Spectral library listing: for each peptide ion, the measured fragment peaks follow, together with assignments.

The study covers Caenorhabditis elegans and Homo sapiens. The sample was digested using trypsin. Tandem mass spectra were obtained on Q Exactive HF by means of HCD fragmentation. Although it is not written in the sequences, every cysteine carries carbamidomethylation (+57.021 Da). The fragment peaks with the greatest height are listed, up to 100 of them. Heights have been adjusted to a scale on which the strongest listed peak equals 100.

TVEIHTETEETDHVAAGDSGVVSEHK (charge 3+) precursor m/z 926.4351
197.127 10
201.123 66 b2
237.134 12 int(HV)
251.150 14 int(IH)
266.161 29 y2-18
284.171 51 y2
285.860 10
312.048 35
330.058 14
330.166 94 b3
354.142 15 int(TDH)
415.253 9 a4
443.248 15 b4
453.203 9
482.233 15 y4-18
500.244 33 y4
540.710 16
552.313 19 a5
580.309 28 b5
599.318 9 y5
626.808 9
661.777 14
681.355 22 b6
696.865 9
697.343 12
711.318 18
746.837 10
747.835 30
752.829 21 b13-18(2+)
761.840 52 b13(2+)
779.027 12
811.373 21 b14(2+)
842.432 31 y8
846.883 17 b15(2+)
860.064 10
882.398 18 b16(2+)
908.433 30
917.909 14
943.360 18
1014.485 47 y10
1031.442 13 b20-18(2+)
1040.464 14 b20(2+)
1085.527 43 y11
1090.504 10 y21-18(2+)
1099.482 39 y21(2+)
1138.532 23 y12-18
1156.558 100 y12
1163.607 18
1168.007 29 y22(2+)
1185.462 12
1224.556 14 y23(2+)
1255.619 24 y13
1367.573 12 b12-18
1385.622 44 b12
1386.580 22
1567.084 11
Probability: 0.99

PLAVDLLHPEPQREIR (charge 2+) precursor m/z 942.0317
130.087 13
136.063 11
136.076 98
136.087 9
147.113 24
152.057 19
152.070 9
155.082 10
158.093 13 y1-17
159.077 10
169.098 10
175.119 61 y1
180.102 10
183.076 11
183.113 9
183.150 17 a2
186.088 25
187.072 10
197.129 13
200.140 16
201.088 22
201.123 11
211.144 13 b2
215.139 10
226.119 12
228.135 15
229.093 21
233.092 16
261.127 15
262.086 11
276.167 29
278.153 13
279.098 24
282.182 19 b3
283.105 12
288.203 37 y2
293.114 17
300.130 13
302.731 9
312.120 16
314.173 25
315.130 10
331.091 9
350.136 12
375.170 10
406.231 12
413.216 12
419.227 18
447.192 11
453.136 10
461.205 12
462.231 19
475.181 13
496.280 11 b5
528.239 10
530.234 9
561.194 16
581.311 12 y9(2+)
675.287 9
693.382 10
694.281 30
694.398 100 y11(2+)
714.328 9
792.447 14 y13-18(2+)
798.456 20 y6
807.374 16
810.375 18
826.364 10
831.512 9 a8
836.958 12 y14(2+)
859.507 15 b8
881.414 23
882.421 32
897.401 10
898.407 17
914.422 10
933.028 24 p-18(2+)
933.519 47 p-17(2+)
964.528 11
970.430 30
994.497 18
995.494 20
996.501 23
1007.525 22 y8-17
1008.503 10
1011.497 13
1024.571 25 y8
1051.530 11
1140.538 21
1157.560 21
1158.561 36
1161.593 15 y9
1173.551 21
1174.551 29
1190.559 19
1191.534 26
1211.579 16
1308.624 61
1422.670 13
1595.861 15 b14
Probability: 0.99

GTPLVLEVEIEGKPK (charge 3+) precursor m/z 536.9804
113.071 10
116.071 5
120.081 34
129.102 58 y1-18
130.066 5
130.087 38 y1-17
131.082 22 a2
136.076 20
141.066 4 b2-18
141.102 4
143.118 5
145.097 19
147.113 60 y1
155.081 4
157.134 13
159.077 20 b2
159.092 13
169.134 21
171.077 5
173.092 15
175.119 15
183.113 6
183.149 37
185.128 7
185.165 13
186.124 13
187.071 7
187.108 22
197.128 26
199.108 41
199.180 5
200.140 17
201.124 9
210.057 5
211.144 44
213.160 9
215.139 19
217.134 8
226.155 6 y2-18
227.103 54
228.135 7 a3
229.118 9
235.144 8
242.150 4
243.134 20
244.166 28 y2
245.130 6
246.182 12
248.160 4
258.146 5
263.139 5
297.156 5
299.064 4
300.063 5
310.213 19
314.172 6
315.168 6
326.172 8
342.201 6
359.265 13
389.146 6
413.179 8
415.218 7
423.298 8
429.282 16 y4
471.244 5
472.251 10
478.253 4
487.173 4
487.254 100
502.231 5
540.312 6 y5-18
552.339 17
558.326 21 y5
561.327 22
584.350 8
597.227 4
600.390 5
601.297 5
615.240 17
651.403 6
671.413 12 y6
700.331 5
728.324 11
747.406 51
780.454 5
782.443 4 y7-18
800.449 7 y7
810.520 4
827.389 5
828.475 5
845.451 6
858.433 6
876.449 40
886.445 10
899.516 6 y8
973.500 21
1028.562 6 y9
1141.633 7 y10
1240.701 4 y11
Probability: 0.99

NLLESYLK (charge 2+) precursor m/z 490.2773
70.066 27
72.081 17
73.547 2
74.060 3
79.070 2
80.953 2
84.045 3 immonium E-18
84.082 9 immonium K-17
86.097 100 immonium L/I
87.056 7 a1
88.040 17
101.071 3
101.108 2 immonium K
102.056 3 immonium E
106.339 2
110.072 9
113.982 2
115.051 2
120.081 12
129.103 26 y1-18
130.087 13 y1-17
136.076 19 immonium Y
141.102 6
143.118 4
147.113 23 y1
152.056 3
155.118 14
157.097 3
168.077 4
171.113 3
173.128 2
175.119 9
183.113 21
183.149 6
185.165 4
187.072 2
197.128 2
199.108 2
199.181 13 int(LL-28)
200.118 2
200.140 90 a2
201.124 4
208.125 2
210.049 6
213.159 4
215.139 5 int(LE-28)
223.108 2 int(SY-28)
227.175 4 int(LL)
228.134 15 b2
237.123 3
237.160 3
242.186 3 y2-18
243.133 8 int(LE)
244.093 2
251.102 6 int(SY)
260.197 17 y2
277.156 2 int(YL)
279.172 3
288.204 3
291.166 4
302.708 3
307.168 4
312.154 5 int(LES-18)
330.166 7 int(LES)
341.218 5 b3
349.210 2
352.150 2
362.136 5 int(ESY-18)
364.184 2 int(SYL)
380.147 7 int(ESY)
418.223 4
423.261 5 y3
438.245 2
447.224 5
465.238 4
475.219 6
493.226 3 int(LESY)
510.292 12 y4
621.329 4 y5-18
639.335 15 y5
752.420 23 y6
753.411 3
865.490 4
875.476 4
990.656 2
Probability: 0.99

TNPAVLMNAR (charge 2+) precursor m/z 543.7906
84.045 19
84.081 26
86.097 100 immonium L/I
87.056 8 immonium N
88.040 4
101.071 10
102.056 16
104.053 5 immonium M
110.072 22
112.087 6 immonium R-17
113.035 4
115.087 8
116.071 4
120.081 21
126.055 13
127.087 5
128.071 4
128.082 6
129.066 25
129.103 40
130.087 25
131.094 8
136.076 34
141.103 35
143.118 11
144.066 9
145.097 4
147.113 50
155.081 6
157.134 8
158.093 6 y1-17
159.077 5
169.097 54
171.076 11
171.113 12
172.072 6
173.092 5
173.129 12
175.119 33 y1
181.061 6
181.097 5
183.113 7
183.149 10
185.092 6
185.129 11
185.165 24
186.074 4
186.123 4
187.108 10
187.143 12
188.104 6 a2
197.129 6
198.087 5 b2-18
199.071 13 b2-17
199.108 5
199.181 6
201.124 12
204.087 6
204.134 6
211.144 5
212.103 4
213.087 5
213.160 9
215.103 8
215.139 8
216.098 32 b2
226.120 4
226.155 5
231.097 4
234.144 5
240.134 8
244.166 36
246.155 5 y2
246.182 4
260.197 8
268.166 19 int(PAV)
272.173 16
284.197 6 int(AVL)
286.144 4
296.124 6 b3-17
298.213 4
343.170 4 y3-17
355.199 10
360.199 6 y3
367.161 6 b4-17
369.124 6
381.250 4 int(PAVL)
384.190 4 b4
436.246 16 y8(2+)
455.200 5
468.210 7
476.240 4
477.246 5
491.240 24 y4
501.250 8
598.300 7
604.326 46 y5
703.394 45 y6
774.432 29 y7
871.485 53 y8
Probability: 0.99